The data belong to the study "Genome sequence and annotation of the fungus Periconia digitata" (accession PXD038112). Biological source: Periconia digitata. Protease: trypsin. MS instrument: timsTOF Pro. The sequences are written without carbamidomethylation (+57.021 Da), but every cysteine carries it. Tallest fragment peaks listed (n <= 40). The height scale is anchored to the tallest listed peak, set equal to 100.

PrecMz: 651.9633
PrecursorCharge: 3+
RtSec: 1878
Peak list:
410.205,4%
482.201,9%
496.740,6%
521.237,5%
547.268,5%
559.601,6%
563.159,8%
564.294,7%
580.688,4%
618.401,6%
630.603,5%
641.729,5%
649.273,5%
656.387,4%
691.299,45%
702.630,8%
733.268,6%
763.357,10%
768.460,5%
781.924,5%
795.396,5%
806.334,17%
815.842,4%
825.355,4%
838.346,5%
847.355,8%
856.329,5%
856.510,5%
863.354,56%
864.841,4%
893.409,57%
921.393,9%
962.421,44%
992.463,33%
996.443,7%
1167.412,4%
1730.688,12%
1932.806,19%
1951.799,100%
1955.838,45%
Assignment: KLDEFEMVVGDPGDMGSK
Conf.: high, 90%
Mods: none; Formula: C83H132N20O30S2; Bonds covered: 5 of 17; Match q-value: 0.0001; Taxon: Periconia digitata
Fragment annotation: 496.740: b8 2+ | 691.299: y7 | 806.334: y8 | 863.354: y9 | 893.409: b7 | 962.421: y10 | 992.463: b8